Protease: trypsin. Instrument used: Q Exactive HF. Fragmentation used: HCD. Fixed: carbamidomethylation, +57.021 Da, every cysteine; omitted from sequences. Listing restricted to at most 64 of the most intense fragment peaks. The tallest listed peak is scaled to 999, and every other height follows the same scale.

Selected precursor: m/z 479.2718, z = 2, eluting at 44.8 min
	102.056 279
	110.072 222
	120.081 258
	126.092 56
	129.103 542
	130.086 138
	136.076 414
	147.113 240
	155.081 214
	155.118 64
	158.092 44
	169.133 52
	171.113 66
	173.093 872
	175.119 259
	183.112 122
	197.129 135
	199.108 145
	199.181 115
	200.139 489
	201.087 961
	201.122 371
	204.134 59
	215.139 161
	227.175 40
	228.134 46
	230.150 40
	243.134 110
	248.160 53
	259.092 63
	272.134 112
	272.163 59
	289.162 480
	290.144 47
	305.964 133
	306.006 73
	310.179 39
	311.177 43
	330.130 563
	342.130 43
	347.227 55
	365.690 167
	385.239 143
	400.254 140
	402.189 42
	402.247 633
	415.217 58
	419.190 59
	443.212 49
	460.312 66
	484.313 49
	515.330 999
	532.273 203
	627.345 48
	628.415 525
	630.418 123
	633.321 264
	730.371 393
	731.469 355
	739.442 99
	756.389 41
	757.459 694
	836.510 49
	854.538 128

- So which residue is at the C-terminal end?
  R (arginine).

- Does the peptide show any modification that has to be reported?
  No modifications to list.

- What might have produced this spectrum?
  AEEIILGGR
Match confidence: high

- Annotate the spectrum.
  102.06 [imm. E]; 158.09 [y1-NH3+]; 171.11 [internal LG]; 173.09 [a2+]; 175.12 [y1+]; 199.18 [internal II-CO]; 201.09 [b2+]; 215.14 [internal EI-CO]; 227.18 [internal II]; 228.13 [internal LGG]; 243.13 [internal EI]; 259.09 [internal EE]; 272.13 [y3-NH3+]; 289.16 [y3+]; 330.13 [b3+]; 402.25 [y4+]; 415.22 [a4+]; 443.21 [b4+]; 515.33 [y5+]; 628.42 [y6+]; 739.44 [y7-H2O+]; 757.46 [y7+]

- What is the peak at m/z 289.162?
  m/z 289.162 = y3+; the last 3 residues (GGR), charge 1+.

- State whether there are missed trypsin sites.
  Missed sites: 0.